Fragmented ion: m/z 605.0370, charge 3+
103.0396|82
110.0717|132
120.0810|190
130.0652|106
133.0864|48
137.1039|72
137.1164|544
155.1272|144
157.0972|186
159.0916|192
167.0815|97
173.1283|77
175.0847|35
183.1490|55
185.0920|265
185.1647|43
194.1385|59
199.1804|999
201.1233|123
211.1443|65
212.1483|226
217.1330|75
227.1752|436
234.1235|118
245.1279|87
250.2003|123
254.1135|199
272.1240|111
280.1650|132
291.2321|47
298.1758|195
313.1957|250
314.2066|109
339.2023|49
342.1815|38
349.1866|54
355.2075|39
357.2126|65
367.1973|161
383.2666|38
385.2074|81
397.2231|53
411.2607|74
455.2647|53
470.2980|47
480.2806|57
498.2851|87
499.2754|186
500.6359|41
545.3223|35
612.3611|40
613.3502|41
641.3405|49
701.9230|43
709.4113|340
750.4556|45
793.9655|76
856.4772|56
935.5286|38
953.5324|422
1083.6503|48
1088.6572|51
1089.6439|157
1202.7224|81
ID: LLSPSILK[Label:13C(6)15N(2)]PFPLWTGK[Label:13C(6)15N(2)] [very high]
Mods: a heavy SILAC label on K8 and a heavy SILAC label on K16 | Chemical formula: C77[13C]12H141N15[15N]4O20 | Calculated monoisotopic mass: 1812.0884 Da | Error: +0.4 ppm | Share of listed intensity explained: 86% | Bond coverage: 14 of 15 | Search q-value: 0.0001 | Protein match: DNA-directed RNA polymerase I subunit RPA1 (POLR1A, O95602) | Location: 670-685 | Protein's organism: Homo sapiens
Fragment annotation:
120.0810 → imm(F)
137.1164 → y1-H2O
155.1272 → y1
157.0972 → int(SP-CO)
159.0916 → imm(W)
167.0815 → int(SP-H2O)
173.1283 → int(LS-CO)
183.1490 → int(PL-CO)
185.0920 → int(SP)
194.1385 → y2-H2O
199.1804 → a2
201.1233 → int(LS)
211.1443 → int(PL)
212.1483 → y2
217.1330 → int(PF-CO)
227.1752 → b2
245.1279 → int(PF)
250.2003 → int(LK[Label:13C(6)15N(2)])
254.1135 → int(SPS-H2O)
272.1240 → int(SPS)
280.1650 → int(LSP-H2O)
298.1758 → int(LSP)
313.1957 → y3
314.2066 → b3
342.1815 → int(PFP)
355.2075 → y6^2
383.2666 → a4
385.2074 → int(LSPS)
397.2231 → int(PLW)
411.2607 → b4
455.2647 → int(PFPL)
470.2980 → a5
480.2806 → b5-H2O
498.2851 → b5
499.2754 → y4
500.6359 → y13^3
545.3223 → y9^2
612.3611 → y5
641.3405 → int(PFPLW)
701.9230 → y12^2
709.4113 → y6
750.4556 → y13^2
793.9655 → y14^2
856.4772 → y7
935.5286 → y8-H2O
953.5324 → y8
1089.6439 → y9
1202.7224 → y10

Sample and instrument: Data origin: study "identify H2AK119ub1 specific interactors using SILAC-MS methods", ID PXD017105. The material is from Homo sapiens. Sample details: strain: HEK293T; material: nuclear extract pull-down; extract: mononucleosome pull-down, in-gel digest; bait: H2AK119ub1 mononucleosome and unmodified H2A mononucleosome mixed. The peptides result from digestion with trypsin. Mass spectrometer Q Exactive, fragmentation HCD.